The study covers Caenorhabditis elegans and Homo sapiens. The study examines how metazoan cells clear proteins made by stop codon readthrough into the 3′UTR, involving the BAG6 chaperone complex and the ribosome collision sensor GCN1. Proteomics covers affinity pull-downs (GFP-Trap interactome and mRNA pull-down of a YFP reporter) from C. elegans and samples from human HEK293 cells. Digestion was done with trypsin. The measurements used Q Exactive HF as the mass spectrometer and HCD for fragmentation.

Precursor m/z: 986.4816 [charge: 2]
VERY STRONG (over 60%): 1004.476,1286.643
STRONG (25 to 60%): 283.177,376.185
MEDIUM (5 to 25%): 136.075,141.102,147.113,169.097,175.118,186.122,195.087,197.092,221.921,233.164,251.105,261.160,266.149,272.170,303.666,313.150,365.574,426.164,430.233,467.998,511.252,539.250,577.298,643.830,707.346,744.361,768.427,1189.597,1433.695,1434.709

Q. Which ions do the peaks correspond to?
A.
* 175.118 = y1 +R
* 744.361 = y7
* 1004.476 = y9 +PY
* 1189.597 = y10 +K(+57.02)
* 1286.643 = y11 +P
* 643.830 = y11 2+
* 1433.695 = y12 +F
* 261.160 = b2 +LF
* 376.185 = b3 +D
* 539.250 = b4 +Y
* 233.164 = a2
* 511.252 = a4
* 283.177 = int. PK(+57.02)
* 426.164 = int. FDY
* 136.075 = imm Y
* 1434.709 = y12 M+1

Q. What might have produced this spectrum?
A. LFDYFPK(+57.02)PYPNSEAAR (probable)

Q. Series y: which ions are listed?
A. y1, y7, y9, y10, y11 and y12.

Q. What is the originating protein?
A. Cytochrome c1, heme protein, mitochondrial (CYC1, P08574, Homo sapiens), residues 171 to 186.

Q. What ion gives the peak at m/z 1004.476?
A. Peak at m/z 1004.476, assigned y9: the last 9 residues (PYPNSEAAR), charge 1+.